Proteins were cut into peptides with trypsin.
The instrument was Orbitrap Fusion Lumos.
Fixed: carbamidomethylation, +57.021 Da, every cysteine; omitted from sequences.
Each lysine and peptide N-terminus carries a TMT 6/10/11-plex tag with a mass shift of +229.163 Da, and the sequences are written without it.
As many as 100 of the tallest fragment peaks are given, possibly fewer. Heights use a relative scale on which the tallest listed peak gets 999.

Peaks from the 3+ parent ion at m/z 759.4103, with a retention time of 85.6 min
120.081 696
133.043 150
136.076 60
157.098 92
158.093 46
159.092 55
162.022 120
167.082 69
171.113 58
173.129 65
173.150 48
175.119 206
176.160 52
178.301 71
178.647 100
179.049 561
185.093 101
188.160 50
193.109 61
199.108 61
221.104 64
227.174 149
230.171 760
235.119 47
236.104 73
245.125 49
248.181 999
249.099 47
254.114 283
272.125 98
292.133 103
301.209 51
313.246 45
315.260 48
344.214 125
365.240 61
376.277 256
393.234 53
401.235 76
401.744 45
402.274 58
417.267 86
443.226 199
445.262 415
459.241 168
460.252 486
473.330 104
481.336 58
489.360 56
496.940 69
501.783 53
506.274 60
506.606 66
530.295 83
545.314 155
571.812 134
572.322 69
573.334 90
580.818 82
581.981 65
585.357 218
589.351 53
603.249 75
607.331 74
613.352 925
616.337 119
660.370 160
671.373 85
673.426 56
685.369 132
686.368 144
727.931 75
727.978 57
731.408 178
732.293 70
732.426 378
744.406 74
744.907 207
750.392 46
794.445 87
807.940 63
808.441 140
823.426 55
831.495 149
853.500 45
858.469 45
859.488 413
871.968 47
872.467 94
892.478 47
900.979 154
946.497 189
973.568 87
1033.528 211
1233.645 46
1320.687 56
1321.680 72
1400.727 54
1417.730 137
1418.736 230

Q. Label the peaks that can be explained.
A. 175.119 -> y1 +R, 460.252 -> y4 +PTS, 573.334 -> y5 +L, 660.370 -> y6 +S, 731.408 -> y7 +A, 946.497 -> y9 +SQ, 1033.528 -> y10 +S, 1233.645 -> y12 +SL, 1320.687 -> y13 +S, 344.214 -> b2 +GG, 445.262 -> b3 +T, 613.352 -> b5 +PA, 859.488 -> b7 +FV, 158.093 -> y1-NH3, 245.125 -> y2-NH3, 443.226 -> y4-NH3, 750.392 -> y15-NH3 2+, 823.426 -> y16-H2O 2+, 417.267 -> a3, 585.357 -> a5, 831.495 -> a7, 254.114 -> PSS-H2O internal, 272.125 -> PSS internal, 120.081 -> Imm-F, 230.171 -> intact tag, 1321.680 -> y13 isotope

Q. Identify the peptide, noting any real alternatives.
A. GGTPAFVPSSLSSQASLPTSR
Certainty: 99%

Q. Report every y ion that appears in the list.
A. y1, y4, y5, y6, y7, y9, y10, y12 and y13.